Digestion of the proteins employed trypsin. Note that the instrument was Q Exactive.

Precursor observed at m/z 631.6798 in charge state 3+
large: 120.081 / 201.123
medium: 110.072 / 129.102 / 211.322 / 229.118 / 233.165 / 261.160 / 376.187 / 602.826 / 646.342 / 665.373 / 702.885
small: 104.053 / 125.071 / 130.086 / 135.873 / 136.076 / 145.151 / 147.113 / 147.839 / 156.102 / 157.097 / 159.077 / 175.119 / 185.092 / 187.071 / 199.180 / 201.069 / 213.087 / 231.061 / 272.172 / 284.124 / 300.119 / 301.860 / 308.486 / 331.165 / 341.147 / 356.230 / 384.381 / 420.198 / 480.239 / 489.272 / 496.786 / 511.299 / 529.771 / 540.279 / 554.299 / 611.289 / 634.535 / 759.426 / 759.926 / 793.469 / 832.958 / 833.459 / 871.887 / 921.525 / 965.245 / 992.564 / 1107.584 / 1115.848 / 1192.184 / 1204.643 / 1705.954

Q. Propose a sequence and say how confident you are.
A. {"DIFLLSPDAGAKPGHQVK": 0.99}

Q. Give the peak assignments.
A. 147.113: y1, 511.299: y4, 665.373: y6, 793.469: y7, 921.525: y9, 992.564: y10, 496.786: y10 2+, 1107.584: y11, 554.299: y11 2+, 1204.643: y12, 602.826: y12 2+, 646.342: y13 2+, 702.885: y14 2+, 759.426: y15 2+, 832.958: y16 2+, 229.118: b2, 376.187: b3, 489.272: b4, 129.102: y1-H2O, 130.086: y1-NH3, 356.230: y3-H2O, 201.123: a2, 157.097: int SP-CO, 159.077: int DA-CO, 185.092: int SP, 187.071: int DA, 213.087: int PD, 233.165: int IF-CO, 261.160: int IF, 284.124: int PDA, 300.119: int SPD, 341.147: int PDAG, 420.198: int PGHQ, 540.279: int PDAGAK, 110.072: H immonium, 120.081: F immonium, 759.926: y15 2+ iso1, 833.459: y16 2+ iso1

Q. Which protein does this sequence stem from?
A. Methionine--tRNA ligase (metG, Q8X7E7), residues 660 to 677.